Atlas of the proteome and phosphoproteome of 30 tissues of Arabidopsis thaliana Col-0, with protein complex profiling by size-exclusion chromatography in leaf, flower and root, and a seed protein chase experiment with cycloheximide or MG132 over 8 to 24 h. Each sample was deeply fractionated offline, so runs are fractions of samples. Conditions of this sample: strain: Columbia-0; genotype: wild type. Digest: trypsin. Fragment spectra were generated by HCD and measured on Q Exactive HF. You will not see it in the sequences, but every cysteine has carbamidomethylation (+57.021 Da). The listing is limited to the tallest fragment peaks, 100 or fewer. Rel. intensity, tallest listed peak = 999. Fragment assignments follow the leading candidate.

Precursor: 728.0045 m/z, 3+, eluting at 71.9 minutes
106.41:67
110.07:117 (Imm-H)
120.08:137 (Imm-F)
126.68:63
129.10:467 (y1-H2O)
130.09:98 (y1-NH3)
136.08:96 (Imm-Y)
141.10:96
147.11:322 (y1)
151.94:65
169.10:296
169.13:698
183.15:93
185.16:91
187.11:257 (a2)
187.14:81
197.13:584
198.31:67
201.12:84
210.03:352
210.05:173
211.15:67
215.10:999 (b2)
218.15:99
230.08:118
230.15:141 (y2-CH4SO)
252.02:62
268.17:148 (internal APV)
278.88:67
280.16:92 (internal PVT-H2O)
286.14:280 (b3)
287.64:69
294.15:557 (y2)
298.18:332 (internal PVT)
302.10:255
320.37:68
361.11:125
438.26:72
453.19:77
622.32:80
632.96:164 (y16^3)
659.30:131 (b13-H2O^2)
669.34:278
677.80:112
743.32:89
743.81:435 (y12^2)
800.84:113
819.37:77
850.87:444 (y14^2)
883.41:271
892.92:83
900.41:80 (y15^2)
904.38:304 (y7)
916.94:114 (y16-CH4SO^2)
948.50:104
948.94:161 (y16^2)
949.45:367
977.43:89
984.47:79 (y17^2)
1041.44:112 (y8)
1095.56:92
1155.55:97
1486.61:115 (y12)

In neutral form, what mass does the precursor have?
A neutral mass of 2180.992 Da follows from (m/z − 1.00728) × 3.

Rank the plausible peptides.
VDAPVTICGDIHGQFYDM(ox)K
How sure: 99%